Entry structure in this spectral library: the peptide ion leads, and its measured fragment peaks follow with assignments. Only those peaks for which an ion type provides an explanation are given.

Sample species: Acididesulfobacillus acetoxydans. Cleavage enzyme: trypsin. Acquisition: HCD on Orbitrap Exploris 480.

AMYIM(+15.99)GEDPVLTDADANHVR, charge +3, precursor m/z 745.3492
110.0719, 920 <imm(H)>
136.0765, 763 <imm(Y)>
175.0920, 290 <a2>
175.1208, 240 <y1>
203.0857, 358 <b2>
366.1485, 571 <b3>
449.1396, 228 <internal M(+15.99)GED>
499.7431, 189 <y9 2+>
525.2966, 114 <y4>
579.3098, 120 <y5-NH3>
596.3324, 259 <y5>
654.3464, 390 <y12 2+>
711.3674, 314 <y6>
711.8574, 186 <y13 2+>
712.3601, 236 <y13 2+ M+1>
782.3953, 372 <y7>
804.8972, 206 <y15 2+>
846.4141, 144 <y16-CH4SO 2+>
878.4172, 287 <y16 2+>
897.4214, 566 <y8>
934.9638, 121 <y17 2+>
998.4741, 999 <y9>
1111.5565, 688 <y10>
1123.4948, 170 <b10>
1307.6797, 537 <y12>
P(correct): 99%

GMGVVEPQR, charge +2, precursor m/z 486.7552
102.0557, 38 <imm(E)>
104.0532, 29 <imm(M)>
112.0876, 54 <imm(R-NH3)>
157.1107, 36 <y1-H2O>
158.0935, 43 <y1-NH3>
161.0753, 305 <a2>
175.1200, 232 <y1>
189.0704, 195 <b2>
246.0923, 238 <b3>
317.1655, 188 <a4>
345.1618, 53 <b4>
383.2050, 88 <y3-NH3>
400.2327, 410 <y3>
511.2661, 38 <y4-H2O>
529.2750, 304 <y4>
628.3452, 999 <y5>
670.3243, 56 <b7>
727.4138, 88 <y6>
784.4358, 722 <y7>
P(correct): 99%

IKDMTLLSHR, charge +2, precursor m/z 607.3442
104.0535, 264 <imm(M)>
110.0720, 251 <imm(H)>
175.1200, 543 <y1>
242.1873, 187 <b2>
357.2166, 92 <b3>
399.2128, 105 <y3>
512.2993, 138 <y4>
550.8017, 360 <y9 2+>
589.3049, 75 <b5>
598.3375, 98 <precursor-H2O 2+>
598.8345, 116 <precursor-NH3 2+>
625.3861, 144 <y5>
726.4307, 167 <y6>
857.4711, 276 <y7>
972.4991, 999 <y8>
P(correct): 99%